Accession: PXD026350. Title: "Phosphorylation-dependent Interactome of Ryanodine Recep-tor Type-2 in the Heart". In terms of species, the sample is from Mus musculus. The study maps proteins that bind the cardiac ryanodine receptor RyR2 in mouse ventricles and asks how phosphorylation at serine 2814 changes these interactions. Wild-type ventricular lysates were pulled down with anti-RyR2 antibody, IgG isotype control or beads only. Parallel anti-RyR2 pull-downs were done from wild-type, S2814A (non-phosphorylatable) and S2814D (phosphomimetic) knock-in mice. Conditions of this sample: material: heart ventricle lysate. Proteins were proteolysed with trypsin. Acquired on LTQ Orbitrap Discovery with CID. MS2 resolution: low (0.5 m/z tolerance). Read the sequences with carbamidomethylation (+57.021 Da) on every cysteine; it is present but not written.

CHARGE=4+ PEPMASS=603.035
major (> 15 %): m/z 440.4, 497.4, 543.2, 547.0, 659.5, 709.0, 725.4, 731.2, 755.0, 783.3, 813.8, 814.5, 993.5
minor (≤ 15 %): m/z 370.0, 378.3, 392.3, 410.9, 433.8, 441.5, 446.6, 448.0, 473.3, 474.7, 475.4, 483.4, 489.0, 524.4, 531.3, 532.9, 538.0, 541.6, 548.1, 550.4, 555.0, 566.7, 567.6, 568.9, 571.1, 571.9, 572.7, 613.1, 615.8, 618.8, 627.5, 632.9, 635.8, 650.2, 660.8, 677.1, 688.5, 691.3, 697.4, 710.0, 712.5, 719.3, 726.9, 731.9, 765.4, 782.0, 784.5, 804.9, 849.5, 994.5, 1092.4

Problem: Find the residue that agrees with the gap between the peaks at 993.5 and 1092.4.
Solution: The gap is 98.9, which matches valine (V), residue mass 99.1.

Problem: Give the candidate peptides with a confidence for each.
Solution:
  FAQEHVAPLVSSM(ox)DENSKM(ox)EK [99%]

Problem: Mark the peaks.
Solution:
| m/z | ion |
|---|---|
| 392.3 | b7++ |
| 497.4 | b9++ |
| 543.2 | y14+++ |
| 547.0 | b10++ |
| 566.7 | y15+++ |
| 613.1 | b5 |
| 615.8 | y10++ |
| 659.5 | y11++ |
| 709.0 | y12++ |
| 712.5 | b6 |
| 731.2 | y19+++ |
| 755.0 | y20+++ or b20+++ |
| 783.3 | b7 |
| 784.5 | b7 isotope |
| 813.8 | y14++ |
| 849.5 | y15++ |
| 993.5 | b9 |
| 994.5 | b9 isotope |
| 1092.4 | b10 |

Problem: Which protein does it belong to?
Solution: Short/branched chain specific acyl-CoA dehydrogenase, mitochondrial (Acadsb, Q9DBL1), residues 71 to 91.

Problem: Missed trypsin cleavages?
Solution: 1 missed, following K18.

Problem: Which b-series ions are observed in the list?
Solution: b5, b6, b7, b9 and b10.